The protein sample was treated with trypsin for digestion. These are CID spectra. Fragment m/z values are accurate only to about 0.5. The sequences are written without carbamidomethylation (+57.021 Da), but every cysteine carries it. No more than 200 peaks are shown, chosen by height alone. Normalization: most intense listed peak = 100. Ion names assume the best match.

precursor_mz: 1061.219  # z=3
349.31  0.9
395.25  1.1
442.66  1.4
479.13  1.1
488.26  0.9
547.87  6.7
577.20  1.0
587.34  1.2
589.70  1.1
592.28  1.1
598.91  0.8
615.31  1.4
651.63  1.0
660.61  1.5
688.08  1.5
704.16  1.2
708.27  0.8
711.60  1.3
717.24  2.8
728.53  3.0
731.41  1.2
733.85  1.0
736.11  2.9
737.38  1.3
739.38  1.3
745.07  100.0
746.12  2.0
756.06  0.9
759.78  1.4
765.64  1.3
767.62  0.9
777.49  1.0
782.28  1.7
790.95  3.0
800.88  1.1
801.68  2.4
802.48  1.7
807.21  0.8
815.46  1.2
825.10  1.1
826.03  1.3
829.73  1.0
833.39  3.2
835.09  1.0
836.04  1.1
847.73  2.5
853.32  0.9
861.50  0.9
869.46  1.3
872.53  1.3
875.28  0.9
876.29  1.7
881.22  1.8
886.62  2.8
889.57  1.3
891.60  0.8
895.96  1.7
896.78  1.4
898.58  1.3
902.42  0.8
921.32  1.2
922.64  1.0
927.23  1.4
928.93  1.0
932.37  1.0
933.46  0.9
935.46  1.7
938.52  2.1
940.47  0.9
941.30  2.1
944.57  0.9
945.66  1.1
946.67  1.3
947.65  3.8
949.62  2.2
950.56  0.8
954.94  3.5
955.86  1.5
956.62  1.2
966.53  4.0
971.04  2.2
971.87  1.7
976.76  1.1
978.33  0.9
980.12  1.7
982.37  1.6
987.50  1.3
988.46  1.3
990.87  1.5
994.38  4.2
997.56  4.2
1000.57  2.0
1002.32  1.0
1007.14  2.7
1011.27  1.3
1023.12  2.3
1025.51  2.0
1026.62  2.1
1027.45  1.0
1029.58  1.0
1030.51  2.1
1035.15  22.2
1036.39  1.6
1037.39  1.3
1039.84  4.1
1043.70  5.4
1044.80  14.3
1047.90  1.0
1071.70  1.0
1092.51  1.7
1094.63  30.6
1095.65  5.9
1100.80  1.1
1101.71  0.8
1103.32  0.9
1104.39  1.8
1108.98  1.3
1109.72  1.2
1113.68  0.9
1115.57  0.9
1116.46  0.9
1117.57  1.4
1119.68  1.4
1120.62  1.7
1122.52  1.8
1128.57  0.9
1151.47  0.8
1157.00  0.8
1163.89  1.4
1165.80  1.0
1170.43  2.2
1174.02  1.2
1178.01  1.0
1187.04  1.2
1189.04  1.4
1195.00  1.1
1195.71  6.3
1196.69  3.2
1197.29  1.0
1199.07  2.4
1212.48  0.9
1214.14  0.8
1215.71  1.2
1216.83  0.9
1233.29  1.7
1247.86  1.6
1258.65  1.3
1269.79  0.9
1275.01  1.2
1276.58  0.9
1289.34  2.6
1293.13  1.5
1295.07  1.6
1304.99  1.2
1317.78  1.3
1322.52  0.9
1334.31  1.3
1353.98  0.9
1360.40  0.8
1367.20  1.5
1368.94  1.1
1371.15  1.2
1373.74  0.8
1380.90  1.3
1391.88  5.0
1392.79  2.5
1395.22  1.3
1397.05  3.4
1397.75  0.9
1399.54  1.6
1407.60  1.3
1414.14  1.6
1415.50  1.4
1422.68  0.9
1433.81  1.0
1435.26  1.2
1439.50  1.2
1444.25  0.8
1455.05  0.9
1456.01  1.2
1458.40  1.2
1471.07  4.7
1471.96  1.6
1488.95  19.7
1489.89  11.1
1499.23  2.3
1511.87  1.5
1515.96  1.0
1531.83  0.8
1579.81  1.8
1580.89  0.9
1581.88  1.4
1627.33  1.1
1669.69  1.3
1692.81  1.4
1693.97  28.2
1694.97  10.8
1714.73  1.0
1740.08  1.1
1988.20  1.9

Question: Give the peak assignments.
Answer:
  997.56 y9
  1094.63 y10 +P
  547.87 y10^2
  1195.71 y11 +T
  1391.88 y13 +PV
  1488.95 y14 +P
  745.07 y14^2
  801.68 y15^2 +L
  728.53 b6
  790.95 b13^2
  1693.97 b14 +L
  847.73 b14^2
  1471.07 b26^2
  1499.23 b27^2 +G
  736.11 y14-H2O^2
  1044.80 b18^2 or y19-H2O^2
  1095.65 y10 13C
  1196.69 y11 13C
  1392.79 y13 13C
  1489.89 y14 13C
  1694.97 b14 13C

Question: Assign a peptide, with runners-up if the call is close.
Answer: AEDYK(+8)ISFNDIEFLPPVTPPNNVIAFGR(+10)
How sure: 0.99
Alternatives: none in contention

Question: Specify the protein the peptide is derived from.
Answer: Uncharacterized protein SAV0968 (SAV0968, Q99VC2), residues 73 to 100.

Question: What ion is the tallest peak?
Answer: The ion at m/z 745.07 is y14^2, corresponding to the last 14 residues (PPVTPPNNVIAFGR), charge 2+.